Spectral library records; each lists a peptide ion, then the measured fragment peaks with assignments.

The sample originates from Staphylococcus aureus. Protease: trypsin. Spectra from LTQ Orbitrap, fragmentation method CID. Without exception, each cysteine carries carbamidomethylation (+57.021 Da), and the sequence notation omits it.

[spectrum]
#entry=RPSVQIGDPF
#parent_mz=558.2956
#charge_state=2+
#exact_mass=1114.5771
Product m/z|RA|Annotation
176.843|11|
178.323|31|
187.071|41|
198.263|11|
210.025|42|
213.160|19|
219.420|11|
232.007|12|
234.022|12|
237.124|13|
254.161|13|b2
263.139|495|y2
274.018|12|
274.188|13|
302.098|91|
317.036|13|
328.018|13|
346.027|25|
347.029|31|
348.023|16|
348.092|38|
373.172|35|
378.167|33|y3
383.156|14|
387.270|13|
391.134|11|
401.167|105|
404.031|12|
424.090|18|
427.230|32|b8^2
435.187|62|y4
440.262|37|b4
441.979|11|
443.042|25|
443.259|28|
452.121|13|
452.666|117|
458.310|15|
460.311|11|
469.898|11|
475.756|99|b9^2
485.814|12|
486.310|14|
496.913|23|
497.247|15|
514.251|43|
515.254|49|
528.292|14|
528.792|30|
529.329|15|
529.827|29|
537.303|24|
538.307|34|
540.052|18|
541.040|29|
541.122|14|
543.752|14|
546.587|14|
548.271|72|y5
548.839|13|
549.289|63|p-H2O^2
549.335|38|
551.654|29|
568.320|56|b5
578.358|52|
578.860|196|
579.362|197|
582.281|16|
613.320|45|
614.387|50|
615.389|69|
619.977|15|
630.810|19|
634.901|66|
635.402|283|
635.903|674|
639.352|12|
663.564|43|
663.815|27|
673.443|21|
676.330|35|y6
681.404|201|b6
684.435|18|
684.936|93|
685.437|255|
704.344|48|
714.693|19|
738.425|68|b7
741.949|23|
742.450|182|
742.951|850|
783.464|20|
788.485|30|
823.481|15|
824.479|19|
853.452|999|b8
862.123|12|
901.529|48|
902.531|80|
940.570|17|
Est. probability: 99%

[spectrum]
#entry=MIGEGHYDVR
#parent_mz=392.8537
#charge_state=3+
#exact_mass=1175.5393
Product m/z|RA|Annotation
149.023|11|
172.116|45|
175.119|21|y1
185.129|13|
217.137|230|a2
245.132|97|b2
274.188|184|y2
279.134|210|
280.163|11|
286.152|43|
288.181|11|
302.179|150|
360.642|12|
368.652|26|
369.714|35|
373.684|27|y6^2
374.129|14|
375.142|68|
376.649|27|
376.853|81|
377.159|19|
377.657|625|
383.163|20|
383.661|52|
383.710|15|
383.733|21|
384.161|395|
452.188|40|b8^2
466.715|999|y8^2
482.170|25|
506.298|255|
523.257|272|y9^2
528.249|10|
538.264|12|
552.279|13|y4
600.347|49|
611.211|12|
659.242|133|
772.325|31|
Est. probability: 99%

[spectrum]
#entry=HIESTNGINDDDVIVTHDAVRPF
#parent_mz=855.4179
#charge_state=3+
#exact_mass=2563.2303
Product m/z|RA|Annotation
234.198|82|
243.494|74|
263.139|75|y2
266.670|69|
274.191|77|
279.940|82|
290.097|90|
325.696|80|
326.929|78|
336.491|81|
419.241|196|y3
430.761|96|
432.208|156|
518.309|104|y4
579.272|259|
589.350|186|y5
650.312|269|
686.347|182|
704.369|178|y6
751.355|480|
757.755|85|
763.335|251|
768.041|172|
784.670|122|
802.717|82|
812.380|103|
834.402|193|
837.105|317|
837.386|254|
838.095|159|
839.133|156|
841.431|258|y7
844.079|111|
846.387|195|
858.368|155|
858.455|138|
876.485|103|
880.400|468|
913.451|95|y16^2
941.431|115|
942.477|538|y8
959.436|169|
989.456|97|
993.484|148|
1041.551|286|y9
1049.505|89|y19^2
1074.009|140|
1093.030|166|y20^2
1108.510|105|
1109.499|89|
1148.553|189|y21-H2O^2
1149.045|327|y21-NH3^2
1152.065|108|
1154.633|192|y10
1157.552|999|y21^2
1214.093|160|y22^2
1311.543|248|b12
1410.616|184|b13
1411.614|227|b13 M+1
1447.649|335|
Est. probability: 99%

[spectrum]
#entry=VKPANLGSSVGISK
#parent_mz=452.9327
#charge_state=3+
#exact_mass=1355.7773
Product m/z|RA|Annotation
122.289|10|
137.461|12|
175.119|33|
179.796|19|
183.149|22|
201.123|27|
208.010|111|
210.025|71|
226.020|234|
228.036|24|
228.171|60|b2
229.117|16|
234.145|33|y2
269.289|15|
277.854|16|
281.984|18|
295.679|17|y6^2
310.024|16|
311.008|69|
312.197|60|b6^2
322.189|20|
323.190|23|
326.711|15|
332.195|36|b7-NH3^2
339.196|22|y7^2
340.708|24|b7^2
347.462|16|
358.700|21|y8-H2O^2
361.678|20|
364.732|25|
367.705|27|y8^2
380.611|17|
382.183|999|
389.202|18|
404.251|90|y4
415.243|18|y9-H2O^2
417.195|50|
418.012|90|
431.167|17|
434.200|40|
435.038|149|
435.139|23|
435.236|36|
436.023|105|
438.738|19|
440.895|25|
440.926|159|
443.205|297|
443.239|177|
443.636|33|
444.595|20|
444.636|62|
446.232|45|
446.930|352|p-H2O^3
447.240|121|
447.271|25|
539.823|16|
556.309|222|y12-H2O^2
557.761|29|
559.273|19|
565.314|186|y12^2
579.282|27|
590.348|37|y6
605.300|26|
614.304|39|
623.389|22|b6
629.360|19|y13^2
633.358|23|
635.320|24|
646.318|29|
670.851|25|
677.381|67|y7
678.326|39|
684.297|21|
695.898|19|
699.331|33|
706.363|68|
716.396|38|y8-H2O
719.391|21|
734.405|73|y8
835.474|16|
1100.134|20|
1160.483|18|
Est. probability: 99%

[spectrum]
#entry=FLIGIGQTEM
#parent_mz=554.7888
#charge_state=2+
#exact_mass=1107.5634
Product m/z|RA|Annotation
149.287|85|
150.838|93|
156.235|94|
158.826|90|
167.768|96|
180.077|90|
210.025|456|
224.169|98|
229.155|117|
255.535|115|
296.518|120|
338.986|111|
343.115|227|
374.244|227|b3
380.148|142|y3
414.247|139|
462.347|119|
516.350|144|
537.086|999|
544.350|746|b5
545.784|488|p-H2O^2
546.277|241|p-NH3^2
546.769|191|
549.959|129|
557.196|123|
558.134|137|
565.229|680|y5
625.824|179|
735.335|616|y7
830.472|144|b8
881.369|414|
959.523|300|b9
995.408|135|
Est. probability: 95%

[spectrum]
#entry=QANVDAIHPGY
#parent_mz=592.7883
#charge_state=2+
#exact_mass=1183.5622
Product m/z|RA|Annotation
210.026|12|
267.000|21|
285.010|27|
297.120|65|b3-NH3
336.156|111|y3
355.071|511|
368.193|81|
370.545|31|
371.102|46|
396.188|71|b4-NH3
398.076|20|
413.214|17|b4
455.205|27|y4-H2O
473.215|185|y4
475.988|16|
476.262|42|
477.265|255|
493.747|11|
511.216|40|b5-NH3
513.233|15|
525.579|11|
528.245|11|b5
562.955|16|
574.041|17|
574.307|22|
575.024|28|
575.117|21|
575.266|151|
576.100|14|
577.126|27|
581.600|22|
581.932|12|
582.252|68|b6-NH3
583.332|24|
583.784|999|p-H2O^2
583.828|35|
586.299|32|y5
657.336|84|y6
695.337|75|b7-NH3
712.363|36|b7
772.363|261|y7
796.873|21|
831.414|20|b8-H2O
832.397|80|b8-NH3
849.421|41|b8
871.433|36|y8
939.468|10|
985.474|58|y9
Est. probability: 99%